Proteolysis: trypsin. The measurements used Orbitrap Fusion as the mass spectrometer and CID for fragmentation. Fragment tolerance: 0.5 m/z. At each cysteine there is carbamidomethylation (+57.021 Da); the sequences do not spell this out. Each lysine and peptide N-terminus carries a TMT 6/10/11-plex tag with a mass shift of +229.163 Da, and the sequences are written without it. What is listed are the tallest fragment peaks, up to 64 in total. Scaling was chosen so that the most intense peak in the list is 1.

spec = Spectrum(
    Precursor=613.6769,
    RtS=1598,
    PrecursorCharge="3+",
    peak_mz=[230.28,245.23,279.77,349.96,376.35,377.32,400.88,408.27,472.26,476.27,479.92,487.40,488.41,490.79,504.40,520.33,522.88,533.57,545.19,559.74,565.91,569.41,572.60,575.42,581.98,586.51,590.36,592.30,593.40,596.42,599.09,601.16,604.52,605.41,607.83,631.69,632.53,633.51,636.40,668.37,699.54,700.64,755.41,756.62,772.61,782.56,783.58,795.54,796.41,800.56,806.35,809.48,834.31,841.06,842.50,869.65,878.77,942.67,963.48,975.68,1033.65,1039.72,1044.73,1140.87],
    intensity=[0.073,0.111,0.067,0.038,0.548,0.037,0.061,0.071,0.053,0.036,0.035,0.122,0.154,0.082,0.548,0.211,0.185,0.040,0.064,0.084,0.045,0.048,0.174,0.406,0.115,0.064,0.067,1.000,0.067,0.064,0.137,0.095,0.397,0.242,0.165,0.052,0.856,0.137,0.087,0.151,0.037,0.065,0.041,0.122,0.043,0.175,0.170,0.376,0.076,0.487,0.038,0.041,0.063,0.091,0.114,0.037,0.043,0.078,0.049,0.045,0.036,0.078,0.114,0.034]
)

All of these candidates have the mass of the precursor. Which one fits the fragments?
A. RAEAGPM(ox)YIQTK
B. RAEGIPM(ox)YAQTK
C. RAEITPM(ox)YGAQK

Pick C, RAEITPM(ox)YGAQK. Totals of matched b and y ions: 5 for A, 6 for B and 18 for C.

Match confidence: almost certain, 99%
Peaks accounted for: 376.35 = y(1), 377.32 = y(1) isotope, 400.88 = b(5)^2+, 487.40 = y(2)-NH3, 504.40 = y(2), 520.33 = y(7)^2+, 522.88 = b(7)^2+, 569.41 = b(3)-NH3, 575.42 = y(3), 586.51 = b(3), 604.52 = b(8)^2+, 607.83 = precursor-H2O^3+, 632.53 = y(4), 633.51 = y(4) isotope, 668.37 = b(10)^2+, 699.54 = b(4), 782.56 = b(5)-H2O, 795.54 = y(5), 796.41 = y(5) isotope, 800.56 = b(5), 942.67 = y(6), 1039.72 = y(7), 1044.73 = b(7)